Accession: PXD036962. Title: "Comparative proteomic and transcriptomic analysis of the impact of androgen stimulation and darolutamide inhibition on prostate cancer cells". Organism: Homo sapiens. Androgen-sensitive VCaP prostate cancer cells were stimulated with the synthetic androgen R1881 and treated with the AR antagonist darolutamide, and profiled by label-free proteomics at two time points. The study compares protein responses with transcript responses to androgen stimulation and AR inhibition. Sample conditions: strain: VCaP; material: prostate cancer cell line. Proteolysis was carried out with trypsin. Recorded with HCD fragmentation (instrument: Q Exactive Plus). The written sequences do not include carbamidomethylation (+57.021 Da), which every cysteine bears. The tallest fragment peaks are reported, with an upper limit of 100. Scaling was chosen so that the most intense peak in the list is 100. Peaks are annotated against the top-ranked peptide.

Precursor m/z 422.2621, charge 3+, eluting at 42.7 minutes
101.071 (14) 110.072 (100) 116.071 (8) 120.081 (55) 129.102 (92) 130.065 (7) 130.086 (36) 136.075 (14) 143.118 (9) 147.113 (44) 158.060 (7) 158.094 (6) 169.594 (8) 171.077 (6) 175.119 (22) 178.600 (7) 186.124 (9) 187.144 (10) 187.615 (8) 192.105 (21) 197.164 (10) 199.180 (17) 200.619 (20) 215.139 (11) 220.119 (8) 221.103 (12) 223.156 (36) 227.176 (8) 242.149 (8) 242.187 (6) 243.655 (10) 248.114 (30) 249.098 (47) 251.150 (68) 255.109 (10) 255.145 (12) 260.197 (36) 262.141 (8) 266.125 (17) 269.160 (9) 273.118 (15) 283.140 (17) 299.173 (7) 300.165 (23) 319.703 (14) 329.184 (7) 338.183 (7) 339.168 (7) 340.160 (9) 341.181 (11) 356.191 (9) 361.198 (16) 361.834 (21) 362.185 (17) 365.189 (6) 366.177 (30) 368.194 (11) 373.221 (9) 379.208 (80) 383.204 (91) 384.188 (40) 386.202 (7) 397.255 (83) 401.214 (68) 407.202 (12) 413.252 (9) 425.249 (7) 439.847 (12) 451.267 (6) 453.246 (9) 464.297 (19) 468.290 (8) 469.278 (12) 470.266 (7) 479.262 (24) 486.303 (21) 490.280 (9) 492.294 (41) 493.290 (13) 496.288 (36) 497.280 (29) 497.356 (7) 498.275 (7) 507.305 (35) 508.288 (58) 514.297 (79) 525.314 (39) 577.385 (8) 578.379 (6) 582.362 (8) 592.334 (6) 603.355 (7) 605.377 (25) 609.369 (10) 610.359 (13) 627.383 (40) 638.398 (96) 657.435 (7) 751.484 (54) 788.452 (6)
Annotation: 110.072 = imm H; 638.398 = y5; 129.102 = y1-H2O; 383.204 = b4-H2O; 397.255 = y3; 379.208 = int. LQH; 514.297 = b5; 251.150 = int. HL; 401.214 = b4; 508.288 = y4-NH3; 751.484 = y6; 147.113 = y1; 492.294 = int. LLQH; 627.383 = b6; 384.188 = b4-NH3; 525.314 = y4; 130.086 = y1-NH3; 496.288 = b5-H2O; 260.197 = y2; 223.156 = int. HL-CO; 507.305 = y4-H2O; 300.165 = b3; 486.303 = a5; 192.105 = b4-H2O²⁺; 199.180 = int. LL-CO; 283.140 = b3-NH3; 266.125 = int. QH; 273.118 = int. GNT; 101.071 = imm Q; 319.703 = y5²⁺; 610.359 = b6-NH3; 215.139 = int. TL; 255.109 = int. GNT-H2O; 187.144 = int. TL-CO; 609.369 = b6-H2O; 186.124 = b2; 373.221 = a4; 242.149 = int. LQ; 227.176 = int. LL; 329.184 = int. NTL; 386.202 = int. GNTL; 242.187 = y2-H2O
Candidates: {"KGNTLLLQHLK": 0.99}
Modified residues: none
Calculated mass: 1263.7663 Da
Matched intensity: 67%
Cleavages seen: 9 of 10
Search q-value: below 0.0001
Residues whose order the peaks leave open: K1-G2